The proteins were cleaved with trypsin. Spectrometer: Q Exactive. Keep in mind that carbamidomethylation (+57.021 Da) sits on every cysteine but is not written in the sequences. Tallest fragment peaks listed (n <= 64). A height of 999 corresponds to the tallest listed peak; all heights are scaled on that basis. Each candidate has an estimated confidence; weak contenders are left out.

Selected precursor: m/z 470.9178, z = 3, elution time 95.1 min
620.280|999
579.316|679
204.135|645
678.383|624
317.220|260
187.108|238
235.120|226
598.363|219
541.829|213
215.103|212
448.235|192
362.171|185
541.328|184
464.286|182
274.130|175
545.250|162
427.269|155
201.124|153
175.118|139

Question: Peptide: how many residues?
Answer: The peptide is 14 residues long.

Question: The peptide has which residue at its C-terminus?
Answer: Lysine (K)

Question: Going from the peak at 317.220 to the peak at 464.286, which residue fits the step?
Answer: The gap amounts to 147.066; the matching residue is phenylalanine (F) at residue mass 147.068.

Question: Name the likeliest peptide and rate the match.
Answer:
1. HPGGVDGIVDFLGK | 99%

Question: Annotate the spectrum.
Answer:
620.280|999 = b7
579.316|679 = y5
204.135|645 = y2
678.383|624 = y6
317.220|260 = y3
187.108|238 = y2-NH3
235.120|226 = b2
598.363|219 = ?
541.829|213 = ?
215.103|212 = VD internal
448.235|192 = b5
362.171|185 = VDF internal
541.328|184 = ?
464.286|182 = y4
274.130|175 = b3-H2O
545.250|162 = b6-H2O
427.269|155 = ?
201.124|153 = ?
175.118|139 = ?

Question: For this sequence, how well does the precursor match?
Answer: Calculation gives m/z 470.9174, hence an error of +0.9 ppm.

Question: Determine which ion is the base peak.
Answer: The annotation at m/z 620.280 is b7, which stands for the first 7 residues (HPGGVDG), charge 1+.